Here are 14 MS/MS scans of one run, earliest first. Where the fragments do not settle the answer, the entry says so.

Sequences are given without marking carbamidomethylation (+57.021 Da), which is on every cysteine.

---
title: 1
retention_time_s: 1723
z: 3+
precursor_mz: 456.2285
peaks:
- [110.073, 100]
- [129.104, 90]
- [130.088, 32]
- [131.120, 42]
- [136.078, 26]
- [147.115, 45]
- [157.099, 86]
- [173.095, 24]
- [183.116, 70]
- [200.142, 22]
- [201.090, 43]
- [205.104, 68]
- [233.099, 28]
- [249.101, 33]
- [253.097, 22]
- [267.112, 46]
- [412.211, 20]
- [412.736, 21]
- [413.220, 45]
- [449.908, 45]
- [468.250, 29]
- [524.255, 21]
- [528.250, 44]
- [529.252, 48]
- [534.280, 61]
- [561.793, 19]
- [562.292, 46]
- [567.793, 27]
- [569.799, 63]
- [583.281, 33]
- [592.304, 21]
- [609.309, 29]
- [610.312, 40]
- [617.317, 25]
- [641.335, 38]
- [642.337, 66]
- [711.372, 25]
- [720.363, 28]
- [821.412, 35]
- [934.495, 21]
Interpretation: TMAELTSDEKNK, 0.90
Formula: C55H95N15O23S
Calculated mass: 1365.6446 Da
Protein's organism: Carnobacterium maltaromaticum
Neutral mass: 1365.664 Da
Identified fragments:
y1-H2O: 129.104
a2: 205.104
y1: 147.115
y7: 821.412
y1-NH3: 130.088
b2: 233.099
y6: 720.363
y10 2+: 567.793
y8: 934.495
Likely interfering peptide: LQHETILDHEK (3+, m/z 454.91): y3 413.220, y4 528.250, b5 609.309, y5 641.335

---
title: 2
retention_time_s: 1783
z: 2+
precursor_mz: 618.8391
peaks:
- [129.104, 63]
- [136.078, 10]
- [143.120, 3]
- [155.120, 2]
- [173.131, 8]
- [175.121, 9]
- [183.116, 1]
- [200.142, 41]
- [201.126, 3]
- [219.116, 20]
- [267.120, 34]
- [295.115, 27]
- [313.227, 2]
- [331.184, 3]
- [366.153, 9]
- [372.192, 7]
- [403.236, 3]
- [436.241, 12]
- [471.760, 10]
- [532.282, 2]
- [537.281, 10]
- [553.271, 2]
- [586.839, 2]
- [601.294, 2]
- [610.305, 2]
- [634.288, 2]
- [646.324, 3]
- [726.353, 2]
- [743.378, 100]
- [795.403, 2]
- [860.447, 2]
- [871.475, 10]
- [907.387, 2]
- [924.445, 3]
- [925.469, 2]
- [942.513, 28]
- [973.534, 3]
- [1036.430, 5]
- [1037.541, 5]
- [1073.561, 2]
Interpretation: AKLEEIGM[Oxidation]TTK, 0.90
Formula: C52H93N13O19S
Calculated mass: 1235.6431 Da
Protein's organism: Carnobacterium maltaromaticum
Neutral mass: 1235.664 Da
Identified fragments:
y1-H2O: 129.104
b2: 200.142
y9: 1037.541
y8: 924.445
y9-CH4SO: 973.534
y5: 553.271
b3: 313.227
parent-CH4SO 2+: 586.839
y7: 795.403
y8-CH4SO: 860.447
b2-NH3: 183.116

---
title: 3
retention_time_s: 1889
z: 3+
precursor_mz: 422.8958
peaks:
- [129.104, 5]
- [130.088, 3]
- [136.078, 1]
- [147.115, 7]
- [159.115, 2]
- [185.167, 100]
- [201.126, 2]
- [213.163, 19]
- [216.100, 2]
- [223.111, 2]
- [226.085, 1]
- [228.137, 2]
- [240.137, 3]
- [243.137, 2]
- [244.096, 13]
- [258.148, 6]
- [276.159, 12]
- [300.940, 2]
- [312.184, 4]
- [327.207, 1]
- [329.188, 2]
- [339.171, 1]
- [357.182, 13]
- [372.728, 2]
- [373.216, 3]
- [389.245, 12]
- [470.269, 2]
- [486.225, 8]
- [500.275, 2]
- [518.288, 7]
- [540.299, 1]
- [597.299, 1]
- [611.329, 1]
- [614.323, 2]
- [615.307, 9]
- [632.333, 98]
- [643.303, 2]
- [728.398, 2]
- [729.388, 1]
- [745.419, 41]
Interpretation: LSVNNQALDHR, 0.70
Neutral mass: 1265.666 Da
Identified fragments:
y2: 312.184
b2: 201.126
y5: 611.329
y4: 540.299

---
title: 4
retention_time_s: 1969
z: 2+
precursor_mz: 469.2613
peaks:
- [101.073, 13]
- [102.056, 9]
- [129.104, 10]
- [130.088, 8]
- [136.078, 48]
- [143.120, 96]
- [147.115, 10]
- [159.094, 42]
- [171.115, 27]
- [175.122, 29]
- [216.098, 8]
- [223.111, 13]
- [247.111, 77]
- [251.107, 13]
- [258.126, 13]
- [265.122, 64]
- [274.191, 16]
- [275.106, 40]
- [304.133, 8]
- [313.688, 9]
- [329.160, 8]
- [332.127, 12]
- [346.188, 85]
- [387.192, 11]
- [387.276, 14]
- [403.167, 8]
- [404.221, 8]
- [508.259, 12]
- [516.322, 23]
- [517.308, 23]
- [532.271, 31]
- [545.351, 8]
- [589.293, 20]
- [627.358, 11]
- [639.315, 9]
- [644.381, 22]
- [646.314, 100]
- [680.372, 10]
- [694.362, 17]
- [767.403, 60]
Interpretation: AVSYLQEK, 0.99
Formula: C42H68N10O14
Calculated mass: 936.4916 Da
Protein's organism: Carnobacterium maltaromaticum
Neutral mass: 936.508 Da
Identified fragments:
a2: 143.120
y6: 767.403
imm(Y): 136.078
b2: 171.115
y4: 517.308
imm(Q): 101.073
y3-NH3: 387.192
y1-H2O: 129.104
y1: 147.115
y5: 680.372
imm(E): 102.056
y1-NH3: 130.088
y3: 404.221
Likely interfering peptide: EYGGWGNR (2+, m/z 469.71): y1 175.122, y3 346.188, y4 532.271, y5 589.293, y6 646.314

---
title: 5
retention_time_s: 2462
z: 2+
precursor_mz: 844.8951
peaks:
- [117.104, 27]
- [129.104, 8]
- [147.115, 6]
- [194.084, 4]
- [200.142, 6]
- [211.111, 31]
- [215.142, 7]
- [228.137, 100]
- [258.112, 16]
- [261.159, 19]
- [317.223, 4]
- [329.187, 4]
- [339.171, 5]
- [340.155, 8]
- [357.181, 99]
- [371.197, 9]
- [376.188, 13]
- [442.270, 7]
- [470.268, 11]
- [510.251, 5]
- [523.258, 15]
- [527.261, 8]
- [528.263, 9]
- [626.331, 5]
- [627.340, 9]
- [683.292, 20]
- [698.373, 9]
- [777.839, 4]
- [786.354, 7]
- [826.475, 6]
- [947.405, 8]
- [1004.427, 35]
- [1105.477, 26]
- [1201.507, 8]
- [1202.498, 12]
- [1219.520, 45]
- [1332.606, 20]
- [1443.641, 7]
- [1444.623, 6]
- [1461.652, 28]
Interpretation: VQEINTGTYCFDNK, 0.99
Formula: C72H109N19O26S
Calculated mass: 1687.7512 Da
Neutral mass: 1687.776 Da
Identified fragments:
b2: 228.137
b3: 357.181
y10: 1219.520
y8: 1004.427
b2-NH3: 211.111
y12: 1461.652
y9: 1105.477
y11: 1332.606
y5: 683.292
y2: 261.159
internal QE: 258.112
y4: 523.258
y3: 376.188
y10-NH3: 1202.498
b4: 470.268
internal QEI: 371.197
y1-H2O: 129.104
y7: 947.405
b3-NH3: 340.155
y10-H2O: 1201.507
y12-H2O: 1443.641
a4: 442.270
y13-H2O 2+: 786.354
y12-NH3: 1444.623
y1: 147.115
a2: 200.142
b3-H2O: 339.171
a3: 329.187

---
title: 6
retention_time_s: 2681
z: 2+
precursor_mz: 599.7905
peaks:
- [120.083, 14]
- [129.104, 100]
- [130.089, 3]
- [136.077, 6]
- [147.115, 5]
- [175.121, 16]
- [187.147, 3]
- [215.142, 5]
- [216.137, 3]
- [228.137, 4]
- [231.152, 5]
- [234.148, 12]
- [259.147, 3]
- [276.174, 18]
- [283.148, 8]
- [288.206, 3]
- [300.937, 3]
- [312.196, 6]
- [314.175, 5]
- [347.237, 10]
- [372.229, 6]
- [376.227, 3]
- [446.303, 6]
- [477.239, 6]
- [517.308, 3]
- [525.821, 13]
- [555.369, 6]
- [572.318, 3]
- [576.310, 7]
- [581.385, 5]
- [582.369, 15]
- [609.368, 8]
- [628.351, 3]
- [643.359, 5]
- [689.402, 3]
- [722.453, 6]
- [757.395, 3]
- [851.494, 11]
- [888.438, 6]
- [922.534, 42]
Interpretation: YFMENPELR, 0.90
Formula: C54H79N13O16S
Calculated mass: 1197.5488 Da
Protein's organism: Carnobacterium maltaromaticum
Neutral mass: 1197.566 Da
Identified fragments:
y1: 175.121
imm(F): 120.083
a2: 283.148
imm(Y): 136.077
y7: 888.438
y6: 757.395
y2: 288.206
y5: 628.351
Likely interfering peptide: FKAEIYVLSK (2+, m/z 599.35): y1 147.115, y2 234.148, b2 276.174, y4 446.303, y5 609.368, y6 722.453, y7 851.494, y8 922.534

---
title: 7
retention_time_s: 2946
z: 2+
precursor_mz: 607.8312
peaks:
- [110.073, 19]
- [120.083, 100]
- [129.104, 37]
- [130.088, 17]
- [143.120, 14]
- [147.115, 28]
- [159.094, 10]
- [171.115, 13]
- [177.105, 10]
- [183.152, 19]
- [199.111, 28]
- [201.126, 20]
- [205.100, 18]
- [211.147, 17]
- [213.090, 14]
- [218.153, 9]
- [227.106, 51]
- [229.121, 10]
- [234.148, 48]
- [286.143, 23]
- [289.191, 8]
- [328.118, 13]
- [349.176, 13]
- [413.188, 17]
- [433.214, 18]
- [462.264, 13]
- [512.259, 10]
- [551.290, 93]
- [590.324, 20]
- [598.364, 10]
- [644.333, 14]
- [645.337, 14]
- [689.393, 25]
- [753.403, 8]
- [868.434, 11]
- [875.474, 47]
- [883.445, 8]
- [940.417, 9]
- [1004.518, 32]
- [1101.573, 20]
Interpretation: IPEWVQIDSK, 0.99
Formula: C56H87N13O17
Calculated mass: 1213.6343 Da
Protein's organism: Carnobacterium maltaromaticum
Neutral mass: 1213.648 Da
Identified fragments:
y9 2+: 551.290
internal PE: 227.106
y2: 234.148
y7: 875.474
y1-H2O: 129.104
y8: 1004.518
internal PE-CO: 199.111
y1: 147.115
y6: 689.393
internal ID-CO: 201.126
y9: 1101.573
y5: 590.324
a2: 183.152
internal PEW: 413.188
y1-NH3: 130.088
b2: 211.147
y4: 462.264
y3: 349.176
internal PEWV: 512.259
imm(W): 159.094
internal ID: 229.121
b6: 753.403

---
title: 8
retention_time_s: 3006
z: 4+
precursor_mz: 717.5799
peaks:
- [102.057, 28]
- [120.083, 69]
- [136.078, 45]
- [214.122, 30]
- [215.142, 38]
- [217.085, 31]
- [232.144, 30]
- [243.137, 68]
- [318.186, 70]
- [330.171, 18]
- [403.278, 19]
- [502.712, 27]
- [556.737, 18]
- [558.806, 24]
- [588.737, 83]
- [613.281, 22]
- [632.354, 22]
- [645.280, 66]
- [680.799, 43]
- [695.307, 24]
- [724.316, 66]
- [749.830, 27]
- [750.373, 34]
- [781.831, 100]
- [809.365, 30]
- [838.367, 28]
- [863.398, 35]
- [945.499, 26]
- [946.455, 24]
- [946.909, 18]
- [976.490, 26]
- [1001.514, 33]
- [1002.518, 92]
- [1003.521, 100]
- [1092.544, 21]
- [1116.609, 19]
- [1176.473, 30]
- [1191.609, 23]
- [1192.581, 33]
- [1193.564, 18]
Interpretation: VNENKDYLSELDSAIGDGDHGMNM[Oxidation]AR, 0.50; or VNENKDYLSELDSAIGDGDHGM[Oxidation]NMAR, 0.40
Protein's organism: Carnobacterium maltaromaticum
Neutral mass: 2866.290 Da
Identified fragments (top candidate):
y15 2+: 781.831
y11 2+: 588.737
y12 2+: 645.280
y14 2+: 724.316
imm(Y): 136.078
y13 2+: 680.799
b7: 863.398
y11: 1176.473
b2: 214.122
y16 2+: 838.367
imm(E): 102.057
y9 2+: 502.712
y15-CH4SO 2+: 749.830
b8: 976.490
y6: 695.307
y12-CH4SO 2+: 613.281
y11-CH4SO 2+: 556.737
internal LSE: 330.171

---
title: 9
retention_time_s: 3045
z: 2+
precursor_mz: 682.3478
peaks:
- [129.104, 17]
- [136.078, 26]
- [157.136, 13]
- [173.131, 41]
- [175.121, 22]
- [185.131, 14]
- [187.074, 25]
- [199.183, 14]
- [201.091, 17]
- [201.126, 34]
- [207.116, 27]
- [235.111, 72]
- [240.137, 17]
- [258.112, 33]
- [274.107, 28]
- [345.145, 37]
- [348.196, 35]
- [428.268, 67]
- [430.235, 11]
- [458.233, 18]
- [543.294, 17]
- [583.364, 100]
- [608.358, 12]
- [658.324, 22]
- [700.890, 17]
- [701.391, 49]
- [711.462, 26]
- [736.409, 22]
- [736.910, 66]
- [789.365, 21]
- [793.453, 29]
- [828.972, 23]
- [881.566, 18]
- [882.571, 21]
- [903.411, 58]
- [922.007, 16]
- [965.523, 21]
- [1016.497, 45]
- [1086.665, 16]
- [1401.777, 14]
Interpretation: YAILNMDDPVGR, 0.99
Formula: C59H94N16O19S
Calculated mass: 1362.6602 Da
Protein's organism: Carnobacterium maltaromaticum
Neutral mass: 1362.681 Da
Identified fragments:
b2: 235.111
y4: 428.268
y8: 903.411
y9: 1016.497
b3: 348.196
a2: 207.116
imm(Y): 136.078
y1: 175.121
y6: 658.324
y7: 789.365
y5: 543.294

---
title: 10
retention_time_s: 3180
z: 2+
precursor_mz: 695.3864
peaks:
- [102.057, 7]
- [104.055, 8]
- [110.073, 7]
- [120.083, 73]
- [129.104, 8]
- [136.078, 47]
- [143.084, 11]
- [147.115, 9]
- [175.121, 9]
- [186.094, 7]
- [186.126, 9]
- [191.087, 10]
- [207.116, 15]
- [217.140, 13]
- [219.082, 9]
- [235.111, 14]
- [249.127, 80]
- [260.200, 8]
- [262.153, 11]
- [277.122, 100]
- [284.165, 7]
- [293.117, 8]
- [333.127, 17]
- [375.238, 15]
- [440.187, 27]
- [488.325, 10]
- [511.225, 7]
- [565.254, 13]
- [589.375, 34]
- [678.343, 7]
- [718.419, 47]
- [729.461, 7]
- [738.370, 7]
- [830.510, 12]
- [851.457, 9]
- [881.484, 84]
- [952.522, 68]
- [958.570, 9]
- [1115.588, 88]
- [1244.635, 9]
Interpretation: SMNVQTGLLADIK, 0.90
Formula: C59H104N16O20S
Calculated mass: 1388.7334 Da
Protein's organism: Carnobacterium maltaromaticum
Neutral mass: 1388.758 Da
Identified fragments:
b3: 333.127
y8: 830.510
a2: 191.087
y1: 147.115
b2: 219.082
y9: 958.570
y1-H2O: 129.104
y2: 260.200
imm(M): 104.055
y7: 729.461
Likely interfering peptide: FEYAYETILSR (2+, m/z 696.35): y1 175.121, y2 262.153, b2 277.122, y3 375.238, b3 440.187, y4 488.325, b4 511.225, y5 589.375, y6 718.419, y7 881.484, y8 952.522, y9 1115.588, y10 1244.635

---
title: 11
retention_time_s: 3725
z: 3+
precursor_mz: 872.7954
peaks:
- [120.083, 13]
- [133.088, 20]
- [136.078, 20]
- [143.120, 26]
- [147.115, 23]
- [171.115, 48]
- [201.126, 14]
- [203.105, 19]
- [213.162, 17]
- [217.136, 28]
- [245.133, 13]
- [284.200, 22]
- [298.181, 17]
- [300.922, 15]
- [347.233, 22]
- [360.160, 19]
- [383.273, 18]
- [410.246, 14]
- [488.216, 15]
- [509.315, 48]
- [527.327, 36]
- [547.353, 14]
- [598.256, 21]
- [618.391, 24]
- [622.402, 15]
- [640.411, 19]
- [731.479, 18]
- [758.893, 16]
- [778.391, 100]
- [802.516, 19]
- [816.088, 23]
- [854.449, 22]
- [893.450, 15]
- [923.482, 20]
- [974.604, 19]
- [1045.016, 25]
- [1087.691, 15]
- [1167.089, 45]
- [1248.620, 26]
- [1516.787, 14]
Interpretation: GILPFDQTEVTGLDYLHEAEGAIK, 0.90
Formula: C118H182N28O39
Calculated mass: 2615.3119 Da
Protein's organism: Carnobacterium maltaromaticum
Neutral mass: 2615.364 Da
Identified fragments:
y21 3+: 778.391
b2: 171.115
y21 2+: 1167.089
a2: 143.120
y19 2+: 1045.016
y1: 147.115
y22 3+: 816.088
b3: 284.200
y8: 854.449
imm(Y): 136.078
y17 2+: 923.482
internal PFD: 360.160
y14 2+: 758.893
y14: 1516.787
imm(F): 120.083

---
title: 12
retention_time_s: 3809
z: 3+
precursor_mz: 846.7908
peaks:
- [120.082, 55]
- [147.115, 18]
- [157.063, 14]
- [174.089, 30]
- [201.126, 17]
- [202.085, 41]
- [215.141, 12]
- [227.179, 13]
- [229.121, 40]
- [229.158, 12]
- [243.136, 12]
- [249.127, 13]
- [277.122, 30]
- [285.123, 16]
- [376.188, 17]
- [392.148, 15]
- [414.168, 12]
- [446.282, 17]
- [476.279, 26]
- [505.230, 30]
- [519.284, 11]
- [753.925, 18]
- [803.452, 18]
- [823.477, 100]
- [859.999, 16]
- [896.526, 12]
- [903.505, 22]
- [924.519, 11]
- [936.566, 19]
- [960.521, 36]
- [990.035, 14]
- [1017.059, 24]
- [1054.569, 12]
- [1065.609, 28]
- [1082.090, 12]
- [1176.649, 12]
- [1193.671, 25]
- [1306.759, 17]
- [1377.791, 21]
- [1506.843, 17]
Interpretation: IDFEINGDQENGLAHIVNIWIK, 0.90
Formula: C115H176N30O35
Calculated mass: 2537.2914 Da
Protein's organism: Carnobacterium maltaromaticum
Neutral mass: 2537.351 Da
Identified fragments:
imm(F): 120.082
b2: 229.121
b4: 505.230
y12: 1377.791
y13 2+: 753.925
y1: 147.115
y3: 446.282
y13: 1506.843
b3: 376.188
a2: 201.126
internal DFE: 392.148

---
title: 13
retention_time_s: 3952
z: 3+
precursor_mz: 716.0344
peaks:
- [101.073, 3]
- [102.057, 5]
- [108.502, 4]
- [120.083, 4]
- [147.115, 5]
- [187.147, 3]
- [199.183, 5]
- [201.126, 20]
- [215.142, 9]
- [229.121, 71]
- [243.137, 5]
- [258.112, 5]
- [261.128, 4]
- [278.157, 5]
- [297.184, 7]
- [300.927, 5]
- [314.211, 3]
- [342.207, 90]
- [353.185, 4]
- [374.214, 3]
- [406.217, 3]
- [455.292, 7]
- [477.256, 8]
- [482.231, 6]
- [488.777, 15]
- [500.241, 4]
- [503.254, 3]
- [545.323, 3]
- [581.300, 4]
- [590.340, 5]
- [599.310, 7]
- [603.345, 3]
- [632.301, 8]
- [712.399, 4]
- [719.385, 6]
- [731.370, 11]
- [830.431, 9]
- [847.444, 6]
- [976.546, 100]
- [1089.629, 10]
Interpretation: EIQEVIEESLEQELAQMK, 0.99
Formula: C91H152N22O35S
Calculated mass: 2145.0511 Da
Protein's organism: Carnobacterium maltaromaticum
Neutral mass: 2145.081 Da
Identified fragments:
a2: 215.142
y4: 477.256
b5: 599.310
y7: 847.444
y6: 719.385
b4-H2O: 482.231
y5: 590.340
y2: 278.157
a1: 102.057
y1: 147.115
b2: 243.137
b3-H2O: 353.185
b5-H2O: 581.300
y2-NH3: 261.128
b6: 712.399
b4: 500.241
y3: 406.217
imm(Q): 101.073
Likely interfering peptide: DLLIPYIEEVVK (2+, m/z 715.92): b2 229.121, b3 342.207, b4 455.292, y5 603.345, y8 976.546, y9 1089.629

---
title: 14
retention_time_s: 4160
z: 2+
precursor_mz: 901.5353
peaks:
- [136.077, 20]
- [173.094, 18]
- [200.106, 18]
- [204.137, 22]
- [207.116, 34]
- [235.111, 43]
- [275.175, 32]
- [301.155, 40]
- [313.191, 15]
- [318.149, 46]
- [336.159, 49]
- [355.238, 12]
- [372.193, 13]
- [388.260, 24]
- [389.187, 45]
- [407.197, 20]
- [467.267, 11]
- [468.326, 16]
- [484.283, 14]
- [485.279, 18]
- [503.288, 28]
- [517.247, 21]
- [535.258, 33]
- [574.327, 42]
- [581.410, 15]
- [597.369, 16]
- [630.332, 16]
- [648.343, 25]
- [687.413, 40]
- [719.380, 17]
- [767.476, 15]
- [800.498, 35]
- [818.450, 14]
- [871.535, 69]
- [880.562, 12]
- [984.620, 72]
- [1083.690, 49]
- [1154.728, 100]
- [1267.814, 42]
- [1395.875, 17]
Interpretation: AYTAQIAVLAVLADVVGK, 0.95
Formula: C83H140N20O24
Calculated mass: 1801.0349 Da
Protein's organism: Carnobacterium divergens
Neutral mass: 1801.056 Da
Identified fragments:
y12: 1154.728
y10: 984.620
y9: 871.535
b3: 336.159
y11: 1083.690
b3-H2O: 318.149
b4-H2O: 389.187
b2: 235.111
y13: 1267.814
internal TAQ: 301.155
y8: 800.498
a2: 207.116
b5: 535.258
b6: 648.343
y2: 204.137
b5-H2O: 517.247
b4: 407.197
imm(Y): 136.077
internal TA: 173.094
internal AQ: 200.106
y14: 1395.875
b7: 719.380
b6-H2O: 630.332
internal AQI: 313.191
b8: 818.450
internal AVLA: 355.238

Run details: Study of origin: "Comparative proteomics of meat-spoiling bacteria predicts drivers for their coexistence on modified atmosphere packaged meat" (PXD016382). Sample conditions: material: bacterial cells; medium: meat simulation medium; time: exponential growth phase. Proteins were proteolysed with trypsin. Spectra were recorded on Q Exactive HF-X using HCD fragmentation.